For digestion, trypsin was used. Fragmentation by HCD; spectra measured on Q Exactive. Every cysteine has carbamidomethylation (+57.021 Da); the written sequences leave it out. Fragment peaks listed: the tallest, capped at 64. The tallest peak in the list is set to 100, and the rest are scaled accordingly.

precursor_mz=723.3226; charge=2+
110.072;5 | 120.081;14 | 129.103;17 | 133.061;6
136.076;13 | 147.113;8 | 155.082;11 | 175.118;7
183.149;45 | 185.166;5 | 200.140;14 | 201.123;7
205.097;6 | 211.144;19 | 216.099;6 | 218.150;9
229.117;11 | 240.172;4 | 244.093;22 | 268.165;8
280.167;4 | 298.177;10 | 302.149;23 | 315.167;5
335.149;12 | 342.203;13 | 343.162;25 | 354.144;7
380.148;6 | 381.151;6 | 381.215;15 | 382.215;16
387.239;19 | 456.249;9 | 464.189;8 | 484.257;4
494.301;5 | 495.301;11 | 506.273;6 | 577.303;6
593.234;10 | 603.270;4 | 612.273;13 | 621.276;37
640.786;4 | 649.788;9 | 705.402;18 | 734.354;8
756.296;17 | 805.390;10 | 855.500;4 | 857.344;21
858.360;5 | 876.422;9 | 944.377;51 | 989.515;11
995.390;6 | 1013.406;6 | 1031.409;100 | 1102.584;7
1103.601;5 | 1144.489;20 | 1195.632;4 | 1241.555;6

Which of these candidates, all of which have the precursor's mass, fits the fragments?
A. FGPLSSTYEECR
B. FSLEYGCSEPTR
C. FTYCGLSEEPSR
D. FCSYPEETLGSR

A = FGPLSSTYEECR.

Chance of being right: 99%
Identified fragments: 120.081 -> imm(F) | 136.076 -> imm(Y) | 155.082 -> internal-GP | 175.118 -> y1 | 183.149 -> internal-PL-CO | 201.123 -> internal-LS | 205.097 -> b2 | 211.144 -> internal-PL | 268.165 -> internal-GPL | 280.167 -> internal-PLS-H2O | 298.177 -> internal-PLS | 302.149 -> b3 | 335.149 -> y2 | 464.189 -> y3 | 484.257 -> b5-H2O | 593.234 -> y4 | 612.273 -> y10-H2O++ | 621.276 -> y10++ | 640.786 -> y11-H2O++ | 649.788 -> y11++ | 756.296 -> y5 | 857.344 -> y6 | 944.377 -> y7 | 1013.406 -> y8-H2O | 1031.409 -> y8 | 1144.489 -> y9 | 1241.555 -> y10